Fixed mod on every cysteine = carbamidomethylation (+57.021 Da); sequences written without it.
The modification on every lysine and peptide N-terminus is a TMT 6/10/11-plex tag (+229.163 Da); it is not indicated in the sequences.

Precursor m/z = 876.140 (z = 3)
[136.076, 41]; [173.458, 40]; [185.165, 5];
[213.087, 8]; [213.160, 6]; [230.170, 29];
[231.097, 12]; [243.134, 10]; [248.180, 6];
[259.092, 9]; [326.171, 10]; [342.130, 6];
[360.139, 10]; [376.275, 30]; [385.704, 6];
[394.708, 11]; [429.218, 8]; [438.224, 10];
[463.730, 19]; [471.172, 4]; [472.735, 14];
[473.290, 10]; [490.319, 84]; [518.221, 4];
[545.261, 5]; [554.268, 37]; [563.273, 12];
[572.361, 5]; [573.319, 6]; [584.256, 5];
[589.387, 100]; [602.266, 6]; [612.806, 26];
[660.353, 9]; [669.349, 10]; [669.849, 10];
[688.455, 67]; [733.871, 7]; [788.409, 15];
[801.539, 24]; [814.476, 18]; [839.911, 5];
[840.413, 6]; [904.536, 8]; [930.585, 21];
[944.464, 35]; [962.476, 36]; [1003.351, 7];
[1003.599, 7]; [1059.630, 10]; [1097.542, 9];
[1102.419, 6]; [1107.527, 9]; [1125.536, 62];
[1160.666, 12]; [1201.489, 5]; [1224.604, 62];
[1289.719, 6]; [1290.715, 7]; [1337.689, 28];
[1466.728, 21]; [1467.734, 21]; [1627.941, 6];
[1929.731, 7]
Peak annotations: 376.275 -> y(1) +K, 490.319 -> y(2) +N, 589.387 -> y(3) +V, 688.455 -> y(4) +V, 801.539 -> y(5) +L, 930.585 -> y(6) +E, 1059.630 -> y(7) +E, 1160.666 -> y(8) +T, 1289.719 -> y(9) +Q(+0.98), 573.319 -> b(4), 660.353 -> b(5) +S, 788.409 -> b(6) +Q, 962.476 -> b(8) +SS, 1125.536 -> b(9) +Y, 1224.604 -> b(10) +V, 1337.689 -> b(11) +L, 1466.728 -> b(12) +Q(+0.98), 473.290 -> y(2)-NH3, 572.361 -> y(3)-NH3, 944.464 -> b(8)-H2O, 1107.527 -> b(9)-H2O, 1097.542 -> a(9), 185.165 -> internal VL-CO, 213.087 -> internal Q(+0.98)T-H2O, 213.160 -> internal VL, 231.097 -> internal Q(+0.98)T, 243.134 -> internal LQ(+0.98), 259.092 -> internal EE, 342.130 -> internal Q(+0.98)TE-H2O, 360.139 -> internal Q(+0.98)TE, 136.076 -> imm(Y), 230.170 -> tag ion, 1290.715 -> y(9) isotope, 1467.734 -> b(12) isotope
Assignment: TQGGSQSSYVLQ(+0.98)TEELVVNK [very strong, 99%]
PTMs: deamidation on Q12 | Calculated monoisotopic mass: 2625.3903 Da | Share of listed intensity explained: 72% | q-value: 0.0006 | Protein: Semenogelin-2 (SEMG2, Q02383) | Location: 186-205 | Organism: Homo sapiens | Measured neutral mass: 2625.398 Da | Stretches of unproven order: T1-G4

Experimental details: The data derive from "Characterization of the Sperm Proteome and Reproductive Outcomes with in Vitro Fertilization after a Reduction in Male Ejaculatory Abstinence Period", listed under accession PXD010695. The sample material stems from Homo sapiens. Conditions of this sample: material: sperm from semen; clinical group: normal. Protein digestion was performed with trypsin. The measurements used Orbitrap Fusion as the mass spectrometer and HCD for fragmentation.